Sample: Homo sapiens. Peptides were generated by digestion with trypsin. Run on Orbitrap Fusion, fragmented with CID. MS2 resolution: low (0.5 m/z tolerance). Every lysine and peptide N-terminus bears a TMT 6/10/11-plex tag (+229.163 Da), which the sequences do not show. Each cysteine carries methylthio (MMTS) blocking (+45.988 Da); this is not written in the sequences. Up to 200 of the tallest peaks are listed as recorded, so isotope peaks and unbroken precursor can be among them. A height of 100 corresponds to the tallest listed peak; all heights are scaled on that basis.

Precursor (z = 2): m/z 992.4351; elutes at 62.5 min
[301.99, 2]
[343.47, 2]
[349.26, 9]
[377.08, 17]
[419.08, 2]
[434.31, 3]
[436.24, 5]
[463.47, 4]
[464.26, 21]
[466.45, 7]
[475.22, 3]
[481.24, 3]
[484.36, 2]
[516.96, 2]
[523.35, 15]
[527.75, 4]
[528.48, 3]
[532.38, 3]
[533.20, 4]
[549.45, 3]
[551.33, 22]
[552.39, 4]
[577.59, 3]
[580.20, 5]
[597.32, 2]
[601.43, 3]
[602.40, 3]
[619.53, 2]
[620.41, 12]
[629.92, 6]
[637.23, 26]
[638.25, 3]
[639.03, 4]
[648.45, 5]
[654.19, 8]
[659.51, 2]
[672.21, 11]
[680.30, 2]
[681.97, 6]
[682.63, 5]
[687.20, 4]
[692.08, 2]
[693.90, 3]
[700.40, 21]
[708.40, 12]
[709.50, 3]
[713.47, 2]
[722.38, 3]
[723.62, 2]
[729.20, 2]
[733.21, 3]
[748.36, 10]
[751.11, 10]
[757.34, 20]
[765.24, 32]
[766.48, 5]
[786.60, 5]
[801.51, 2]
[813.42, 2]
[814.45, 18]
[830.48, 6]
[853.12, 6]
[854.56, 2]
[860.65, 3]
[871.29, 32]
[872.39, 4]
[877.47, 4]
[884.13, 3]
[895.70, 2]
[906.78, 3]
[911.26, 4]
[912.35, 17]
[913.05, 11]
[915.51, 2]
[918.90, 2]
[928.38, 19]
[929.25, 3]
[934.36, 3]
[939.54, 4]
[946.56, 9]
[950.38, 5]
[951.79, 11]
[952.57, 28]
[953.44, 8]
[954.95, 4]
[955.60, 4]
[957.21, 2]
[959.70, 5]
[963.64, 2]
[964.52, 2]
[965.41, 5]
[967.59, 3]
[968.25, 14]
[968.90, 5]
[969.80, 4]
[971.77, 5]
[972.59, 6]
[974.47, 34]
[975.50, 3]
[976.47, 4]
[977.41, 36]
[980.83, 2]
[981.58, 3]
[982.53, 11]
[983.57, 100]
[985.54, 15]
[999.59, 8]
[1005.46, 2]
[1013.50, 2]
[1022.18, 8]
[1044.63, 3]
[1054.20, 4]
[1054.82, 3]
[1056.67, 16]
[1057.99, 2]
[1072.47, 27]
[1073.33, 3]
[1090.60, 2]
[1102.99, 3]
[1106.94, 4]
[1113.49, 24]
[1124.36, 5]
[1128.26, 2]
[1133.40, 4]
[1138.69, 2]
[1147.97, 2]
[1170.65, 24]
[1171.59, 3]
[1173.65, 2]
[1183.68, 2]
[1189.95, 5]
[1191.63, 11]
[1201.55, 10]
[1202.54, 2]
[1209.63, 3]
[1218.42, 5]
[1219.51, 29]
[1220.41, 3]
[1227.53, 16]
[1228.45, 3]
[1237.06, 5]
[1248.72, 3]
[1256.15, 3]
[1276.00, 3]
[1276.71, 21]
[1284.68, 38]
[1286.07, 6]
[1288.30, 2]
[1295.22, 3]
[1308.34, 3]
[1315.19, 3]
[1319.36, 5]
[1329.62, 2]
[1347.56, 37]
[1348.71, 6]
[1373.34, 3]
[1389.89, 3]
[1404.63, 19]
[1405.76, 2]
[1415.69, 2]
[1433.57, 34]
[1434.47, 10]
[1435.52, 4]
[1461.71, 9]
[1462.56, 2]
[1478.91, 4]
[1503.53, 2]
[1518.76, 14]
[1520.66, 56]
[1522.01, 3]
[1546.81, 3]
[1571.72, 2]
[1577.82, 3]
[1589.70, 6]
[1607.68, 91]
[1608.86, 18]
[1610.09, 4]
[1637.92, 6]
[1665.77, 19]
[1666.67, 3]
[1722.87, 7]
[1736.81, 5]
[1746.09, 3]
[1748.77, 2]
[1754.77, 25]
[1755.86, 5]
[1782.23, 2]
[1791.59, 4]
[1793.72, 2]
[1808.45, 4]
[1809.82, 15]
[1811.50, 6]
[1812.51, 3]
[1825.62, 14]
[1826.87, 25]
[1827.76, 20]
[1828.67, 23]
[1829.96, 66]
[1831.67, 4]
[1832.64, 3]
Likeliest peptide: FSSCGGGGGSFGAGGGFGSR [0.99]
Modifications: only the fixed ones
Chemical formula: C80[13C]4H123N24[15N]O27S2
Monoisotopic mass: 1982.8566 Da
Explained intensity: 52%
Bond coverage: 18 of 19
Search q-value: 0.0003
From protein: Keratin, type II cytoskeletal 1 (KRT1, P04264)
Location: 46-65
Precursor neutral mass: 1982.856 Da
Fragment ions:
* 983.57 = precursor-H2O++
* 1607.68 = y19
* 1520.66 = y18
* 1284.68 = y16
* 1347.56 = b13
* 1433.57 = y17
* 765.24 = y9
* 871.29 = b7
* 1219.51 = b11
* 1072.47 = b10
* 637.23 = y7
* 1170.65 = y14
* 1113.49 = y13
* 551.33 = b3
* 700.40 = b4
* 464.26 = b2
* 757.34 = b5
* 928.38 = b8
* 1665.77 = b17
* 1404.63 = b14
* 1608.86 = y19 M+1
* 814.45 = b6
* 912.35 = y10
* 1227.53 = y15
* 1809.82 = b19
* 523.35 = a3 or y5
* 985.54 = b9
* 1518.76 = b16
* 708.40 = y8
* 982.53 = y11-NH3
* 1201.55 = b11-H2O
* 748.36 = y9-NH3
* 1434.47 = y17 M+1
* 349.26 = a1
* 1461.71 = b15
* 999.59 = y11
* 1348.71 = b13 M+1
* 580.20 = y6
* 436.24 = a2
* 552.39 = b3 M+1
* 872.39 = b7 M+1
* 638.25 = y7 M+1
* 1073.33 = b10 M+1
* 929.25 = b8 M+1
* 1228.45 = y15 M+1
* 1666.67 = b17 M+1
* 709.50 = y8 M+1
* 1171.59 = y14 M+1
* 1220.41 = b11 M+1
* 1329.62 = b13-H2O
* 1405.76 = b14 M+1
* 1202.54 = b11-H2O M+1
* 1462.56 = b15 M+1